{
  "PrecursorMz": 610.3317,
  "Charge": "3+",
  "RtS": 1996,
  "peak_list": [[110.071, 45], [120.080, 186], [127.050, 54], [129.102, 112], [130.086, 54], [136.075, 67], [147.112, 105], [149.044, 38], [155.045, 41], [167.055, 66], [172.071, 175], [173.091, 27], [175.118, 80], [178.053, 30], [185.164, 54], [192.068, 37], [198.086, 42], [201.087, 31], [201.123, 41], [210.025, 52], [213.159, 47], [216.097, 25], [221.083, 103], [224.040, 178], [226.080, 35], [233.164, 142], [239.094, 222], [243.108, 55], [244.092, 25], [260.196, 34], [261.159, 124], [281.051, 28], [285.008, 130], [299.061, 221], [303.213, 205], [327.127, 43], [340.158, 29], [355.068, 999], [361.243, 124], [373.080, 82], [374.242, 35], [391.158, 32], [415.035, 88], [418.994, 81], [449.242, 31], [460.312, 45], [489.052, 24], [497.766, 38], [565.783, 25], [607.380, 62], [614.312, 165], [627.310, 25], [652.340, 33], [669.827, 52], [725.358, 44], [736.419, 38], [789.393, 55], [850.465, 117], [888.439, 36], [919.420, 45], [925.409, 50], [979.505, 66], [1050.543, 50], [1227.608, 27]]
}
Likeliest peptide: FLLVEPGGQVHAYDKR
Confidence: fairly confident, 90%
Mods: none | Theoretical neutral mass: 1827.9632 Da | Precursor mass error: +5.5 ppm | Intensity explained: 24% | Backbone bonds with an ion: 8 of 15 | Measured neutral mass: 1827.973 Da
Matched peaks: 110.071 imm(H) | 120.080 imm(F) | 136.075 imm(Y) | 175.118 y1 | 233.164 a2 | 243.108 internal GGQ | 261.159 b2 | 303.213 y2 | 340.158 internal PGGQ | 374.242 b3 | 565.783 y10^2 | 614.312 y11^2 | 652.340 y5 | 669.827 y12-H2O^2 | 789.393 y6 | 1227.608 y11

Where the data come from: Peptides were generated by digestion with trypsin. MS used: Q Exactive HF.